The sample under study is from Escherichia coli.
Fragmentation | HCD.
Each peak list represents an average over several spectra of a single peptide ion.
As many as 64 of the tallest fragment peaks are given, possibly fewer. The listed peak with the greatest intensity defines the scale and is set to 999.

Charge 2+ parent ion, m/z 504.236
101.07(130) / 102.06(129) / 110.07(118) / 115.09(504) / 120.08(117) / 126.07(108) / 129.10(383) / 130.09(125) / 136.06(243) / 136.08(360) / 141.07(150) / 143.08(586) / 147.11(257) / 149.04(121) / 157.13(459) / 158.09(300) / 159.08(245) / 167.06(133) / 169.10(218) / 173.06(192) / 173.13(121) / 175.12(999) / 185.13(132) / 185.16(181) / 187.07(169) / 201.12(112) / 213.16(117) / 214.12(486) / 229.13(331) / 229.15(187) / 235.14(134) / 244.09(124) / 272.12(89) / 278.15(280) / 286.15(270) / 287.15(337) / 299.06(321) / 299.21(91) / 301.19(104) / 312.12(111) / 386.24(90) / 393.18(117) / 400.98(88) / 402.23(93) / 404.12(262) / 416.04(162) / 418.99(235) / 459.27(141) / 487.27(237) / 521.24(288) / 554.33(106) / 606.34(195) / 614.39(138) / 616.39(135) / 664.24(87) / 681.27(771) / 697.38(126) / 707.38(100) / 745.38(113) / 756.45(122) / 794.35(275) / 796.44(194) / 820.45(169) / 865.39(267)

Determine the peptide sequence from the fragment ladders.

The 2+ precursor ion, m/z 504.236, has neutral mass 1006.457 Da.

y ladder from the C-terminus, baseline water + proton = 19.018:
y1 147.11: +128.09 = K
y2 278.15: +131.04 = M
y3 393.18: +115.03 = D
y? 521.24: +128.06 = possibly Q, or A + G (order not shown)
y? 681.27: +160.03 = possibly C + G (order not shown)
y? 794.35: +113.08 = L/I
y? 865.39: +71.04 = A
Taking the last y ion from MH+ leaves 142.07 = perhaps A + A

In the b series, reading runs from the N-terminus and begins at a proton (1.007):
b2 143.08: +142.07 = perhaps A + A
b3 214.12: +71.04 = A

So far the sequence reads <gap 142.07>AL<gap 160.03><gap 128.06>DMK, with masses in place of the unread parts. L stands for leucine or isoleucine, which have the same mass.

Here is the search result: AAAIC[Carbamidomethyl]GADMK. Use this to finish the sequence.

Gap 142.07 -> AA (142.074)
Gap 160.03 -> C[Carbamidomethyl] (160.031)
Gap 128.06 -> GA (128.059)
The whole peptide comes to 1006.458 Da, against 1006.457 measured.

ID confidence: high
What each peak is:
  115.09 a2
  129.10 y1-H2O
  130.09 y1-NH3
  143.08 b2
  147.11 y1
  214.12 b3
  244.09 int(GAD)
  278.15 y2
  393.18 y3
  404.12 int(C[Carbamidomethyl]GAD)
  521.24 y5
  664.24 y6-NH3
  681.27 y6
  794.35 y7
  865.39 y8